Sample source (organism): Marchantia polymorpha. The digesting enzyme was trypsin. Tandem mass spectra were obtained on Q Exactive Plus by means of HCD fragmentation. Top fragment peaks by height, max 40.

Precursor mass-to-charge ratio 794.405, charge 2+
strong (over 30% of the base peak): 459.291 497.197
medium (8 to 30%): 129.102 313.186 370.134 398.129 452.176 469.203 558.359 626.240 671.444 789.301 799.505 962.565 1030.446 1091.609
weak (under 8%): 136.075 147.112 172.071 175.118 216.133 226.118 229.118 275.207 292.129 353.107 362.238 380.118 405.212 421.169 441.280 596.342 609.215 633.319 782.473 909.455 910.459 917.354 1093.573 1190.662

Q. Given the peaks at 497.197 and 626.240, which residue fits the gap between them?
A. The match is glutamate (E): gap 129.043, residue mass 129.043.

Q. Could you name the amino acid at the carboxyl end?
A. Lysine, symbol K.

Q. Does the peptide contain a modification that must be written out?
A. Yes (cyclisation to pyroglutamate on the N-terminus).

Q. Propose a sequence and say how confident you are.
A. {"[Gln->pyro-Glu]-QDGNVEYQLVPSKK": "confident"}

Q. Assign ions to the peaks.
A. 129.102 = y1-18, 136.075 = Imm-Y, 147.112 = y1, 172.071 = internal GN, 216.133 = internal SK, 229.118 = internal VE, 275.207 = y2, 292.129 = internal YQ, 313.186 = internal PSK, 362.238 = y3, 370.134 = a4, 380.118 = b4-18, 398.129 = b4, 405.212 = internal YQL, 421.169 = internal EYQ, 441.280 = y4-18, 459.291 = y4, 469.203 = a5, 497.197 = b5, 558.359 = y5, 609.215 = b6-17, 626.240 = b6, 671.444 = y6, 782.473 = y7-17, 789.301 = b7, 799.505 = y7, 917.354 = b8, 962.565 = y8, 1030.446 = b9, 1091.609 = y9

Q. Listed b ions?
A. b4, b5, b6, b7, b8 and b9.

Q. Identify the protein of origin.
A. Uncharacterized protein (Mp_3g19350, A0AAF6B2I9), residues 80 to 93; number of other genes with the same peptide: 1.

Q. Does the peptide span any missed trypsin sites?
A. The sequence shows 1: after K13.